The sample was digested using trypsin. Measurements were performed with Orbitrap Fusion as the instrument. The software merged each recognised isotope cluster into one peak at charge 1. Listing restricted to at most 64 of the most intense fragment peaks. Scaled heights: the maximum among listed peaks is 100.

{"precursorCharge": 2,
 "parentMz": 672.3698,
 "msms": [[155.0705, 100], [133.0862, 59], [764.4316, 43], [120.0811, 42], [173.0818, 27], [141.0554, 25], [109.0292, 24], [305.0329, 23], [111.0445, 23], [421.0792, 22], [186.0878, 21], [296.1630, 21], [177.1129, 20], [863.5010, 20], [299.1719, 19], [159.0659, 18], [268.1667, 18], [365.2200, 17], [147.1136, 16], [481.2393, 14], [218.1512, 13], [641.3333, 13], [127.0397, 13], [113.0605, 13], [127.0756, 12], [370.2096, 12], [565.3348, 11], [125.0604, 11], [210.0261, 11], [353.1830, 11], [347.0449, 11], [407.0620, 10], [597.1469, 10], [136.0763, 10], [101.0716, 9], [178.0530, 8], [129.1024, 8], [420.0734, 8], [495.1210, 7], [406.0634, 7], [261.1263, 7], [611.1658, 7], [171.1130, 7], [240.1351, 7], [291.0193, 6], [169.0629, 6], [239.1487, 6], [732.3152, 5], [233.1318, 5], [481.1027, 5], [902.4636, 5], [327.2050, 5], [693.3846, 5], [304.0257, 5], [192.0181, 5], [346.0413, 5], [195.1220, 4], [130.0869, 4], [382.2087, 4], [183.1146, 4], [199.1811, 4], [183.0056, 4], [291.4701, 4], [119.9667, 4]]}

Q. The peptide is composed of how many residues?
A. The peptide has 13 residues.

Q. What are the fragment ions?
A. y1 147.11, y2 218.15, y3 365.22, y5 565.33, y6 693.38, y7 764.43, y8 863.50, b3 296.16, b4 353.18, b5 481.24, y1-H2O 129.10, y1-NH3 130.09, a3 268.17, internal-IGQ 299.17, internal-AIGQ 370.21, immonium Q 101.07, immonium F 120.08

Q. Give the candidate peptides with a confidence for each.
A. [Gln->pyro-Glu]-QAIGQVAQSLFAK
ID confidence: 0.99

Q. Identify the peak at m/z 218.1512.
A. m/z 218.1512 represents y2, namely the last 2 residues (AK), charge 1+.

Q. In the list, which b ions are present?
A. b3, b4 and b5.

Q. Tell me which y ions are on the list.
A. y1, y2, y3, y5, y6, y7 and y8.

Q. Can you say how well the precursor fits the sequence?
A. Computed m/z 672.3695, giving +0.4 ppm error.